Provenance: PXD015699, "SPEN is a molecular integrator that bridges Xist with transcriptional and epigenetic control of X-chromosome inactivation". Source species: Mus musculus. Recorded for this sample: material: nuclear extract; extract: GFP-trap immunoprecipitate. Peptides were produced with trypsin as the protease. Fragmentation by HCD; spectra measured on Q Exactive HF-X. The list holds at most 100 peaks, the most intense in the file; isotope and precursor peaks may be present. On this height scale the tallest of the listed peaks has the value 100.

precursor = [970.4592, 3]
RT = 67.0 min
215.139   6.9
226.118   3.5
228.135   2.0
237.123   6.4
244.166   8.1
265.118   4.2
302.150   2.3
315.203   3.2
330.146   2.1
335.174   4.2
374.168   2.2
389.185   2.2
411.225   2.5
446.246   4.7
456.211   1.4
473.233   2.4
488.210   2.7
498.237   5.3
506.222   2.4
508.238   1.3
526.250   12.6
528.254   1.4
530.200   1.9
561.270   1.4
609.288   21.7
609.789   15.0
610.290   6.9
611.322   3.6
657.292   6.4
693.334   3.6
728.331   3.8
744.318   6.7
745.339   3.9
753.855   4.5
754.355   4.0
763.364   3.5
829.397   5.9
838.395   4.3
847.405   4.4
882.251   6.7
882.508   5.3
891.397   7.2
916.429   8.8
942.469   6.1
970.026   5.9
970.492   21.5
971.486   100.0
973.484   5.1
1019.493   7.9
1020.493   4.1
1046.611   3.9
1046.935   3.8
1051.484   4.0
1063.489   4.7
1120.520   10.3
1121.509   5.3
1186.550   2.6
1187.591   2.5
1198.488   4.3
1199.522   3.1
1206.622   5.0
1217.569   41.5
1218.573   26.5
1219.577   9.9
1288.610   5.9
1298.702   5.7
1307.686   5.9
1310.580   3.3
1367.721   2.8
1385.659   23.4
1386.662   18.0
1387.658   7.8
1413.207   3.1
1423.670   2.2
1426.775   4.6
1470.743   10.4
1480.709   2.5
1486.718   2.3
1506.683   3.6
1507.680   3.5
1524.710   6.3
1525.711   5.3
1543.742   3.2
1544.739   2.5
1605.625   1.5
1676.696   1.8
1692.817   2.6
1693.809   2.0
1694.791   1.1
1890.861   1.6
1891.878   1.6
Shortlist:
1. TIYNHDFKPSYGTPAPGFSSMLYGMK | 99%
Formula: C134H193N31O38S2 | Calculated monoisotopic mass: 2908.3564 Da | Precursor mass error: -0.2 ppm | Explained intensity: 50% | Cleavages seen: 15 of 25 | Protein: Putative helicase MOV-10 (Mov10, P23249) | Protein positions: 37-62 | Organism: Mus musculus | Stretches of unproven order: T1-I2, Y3-F7, P9-Y11, S20-M21, G24-K26
Peak labels: [(335.174, "y3"), (498.237, "y4"), (611.322, "y5"), (829.397, "y7"), (916.429, "y8"), (1063.489, "y9"), (1120.520, "y10"), (1217.569, "y11"), (609.288, "y11^2+"), (1288.610, "y12"), (1385.659, "y13"), (693.334, "y13^2+"), (1486.718, "y14"), (1543.742, "y15"), (1890.861, "y18"), (215.139, "b2"), (891.397, "b7"), (1019.493, "b8"), (1423.670, "b12"), (1524.710, "b13"), (1692.817, "b15"), (763.364, "y15-H2O^2+"), (1186.550, "b10-NH3"), (1506.683, "b13-H2O"), (753.855, "b13-H2O^2+"), (838.395, "b15-NH3^2+"), (226.118, "APG internal"), (302.150, "PGF internal"), (506.222, "PSYGT internal"), (528.254, "IYNH internal"), (530.200, "YNHD internal"), (609.789, "y11^2+ isotope"), (610.290, "y11^2+ 2nd isotope"), (754.355, "b13-H2O^2+ isotope"), (1020.493, "b8 isotope"), (1218.573, "y11 isotope"), (1219.577, "y11 2nd isotope"), (1386.662, "y13 isotope"), (1387.658, "y13 2nd isotope"), (1507.680, "b13-H2O isotope"), (1525.711, "b13 isotope"), (1544.739, "y15 isotope"), (1693.809, "b15 isotope"), (1891.878, "y18 isotope")]